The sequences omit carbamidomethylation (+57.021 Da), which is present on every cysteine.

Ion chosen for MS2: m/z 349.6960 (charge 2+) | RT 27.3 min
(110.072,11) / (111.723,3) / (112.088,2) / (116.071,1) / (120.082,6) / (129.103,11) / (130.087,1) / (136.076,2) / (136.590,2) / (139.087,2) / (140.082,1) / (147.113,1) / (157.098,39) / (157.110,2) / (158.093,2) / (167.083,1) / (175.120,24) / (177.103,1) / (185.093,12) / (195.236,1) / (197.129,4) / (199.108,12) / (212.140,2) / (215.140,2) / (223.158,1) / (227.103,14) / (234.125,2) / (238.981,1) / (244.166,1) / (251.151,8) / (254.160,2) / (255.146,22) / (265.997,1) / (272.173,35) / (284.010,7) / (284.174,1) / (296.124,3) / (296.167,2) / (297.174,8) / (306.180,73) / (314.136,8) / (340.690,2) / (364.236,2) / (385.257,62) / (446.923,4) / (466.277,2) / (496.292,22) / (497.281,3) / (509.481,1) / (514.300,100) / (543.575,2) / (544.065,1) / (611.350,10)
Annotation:
514.300  y4
306.180  y5^2+
385.257  y3
157.098  a2
272.173  y2
175.120  y1
496.292  y4-H2O
255.146  y2-NH3
227.103  PE internal
185.093  b2
199.108  PE-CO internal
611.350  y5
297.174  y5-H2O^2+
314.136  b3
296.124  b3-H2O
158.093  y1-NH3
157.110  y1-H2O
340.690  prec-H2O^2+
254.160  y2-H2O
112.088  immonium R-NH3
167.083  b2-H2O
Candidate: SPELPR
Confidence in the match: high, 98%
Modifications: none
Calculated monoisotopic mass: 697.3759 Da
Precursor mass error: +2.2 ppm
Cleavages seen: 5 of 5
Order not fixed by the main ion series: none

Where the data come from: Biological source: Homo sapiens. MS2 fragmentation method: HCD.